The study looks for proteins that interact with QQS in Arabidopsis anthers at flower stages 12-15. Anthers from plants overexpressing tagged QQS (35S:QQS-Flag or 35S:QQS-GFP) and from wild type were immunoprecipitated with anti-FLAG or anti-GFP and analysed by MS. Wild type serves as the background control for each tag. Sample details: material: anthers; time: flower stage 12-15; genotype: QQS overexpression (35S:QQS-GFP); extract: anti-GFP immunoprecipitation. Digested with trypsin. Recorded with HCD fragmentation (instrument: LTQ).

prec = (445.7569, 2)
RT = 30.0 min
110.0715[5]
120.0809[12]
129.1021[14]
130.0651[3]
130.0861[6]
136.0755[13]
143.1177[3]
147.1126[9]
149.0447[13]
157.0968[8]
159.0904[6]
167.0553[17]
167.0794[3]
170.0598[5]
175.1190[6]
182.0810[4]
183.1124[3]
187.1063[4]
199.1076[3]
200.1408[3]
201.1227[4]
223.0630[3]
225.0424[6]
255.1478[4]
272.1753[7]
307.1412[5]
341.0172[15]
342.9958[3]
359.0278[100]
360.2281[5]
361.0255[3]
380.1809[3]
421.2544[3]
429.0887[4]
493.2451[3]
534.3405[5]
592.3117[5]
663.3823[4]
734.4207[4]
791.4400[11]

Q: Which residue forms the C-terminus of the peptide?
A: It is arginine (R).

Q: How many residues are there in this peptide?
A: It contains 8 residues.

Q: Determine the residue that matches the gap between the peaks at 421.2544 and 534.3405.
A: The gap equals 113.0861 and corresponds to leucine or isoleucine (L/I), which has a residue mass of 113.0841.

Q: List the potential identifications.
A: VGAELVFR (99%)

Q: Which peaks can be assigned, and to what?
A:
120.08: imm(F)
129.10: a(2)
157.10: b(2)
175.12: y(1)
200.14: a(3)
360.23: LVF internal
421.25: y(3)
534.34: y(4)
663.38: y(5)
734.42: y(6)
791.44: y(7)

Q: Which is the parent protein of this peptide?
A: rRNA biogenesis protein RRP5 (RRP5, F4J8K6), residues 536 to 543 (other genes whose proteins hold it: 4).

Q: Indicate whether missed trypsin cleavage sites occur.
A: The peptide contains none.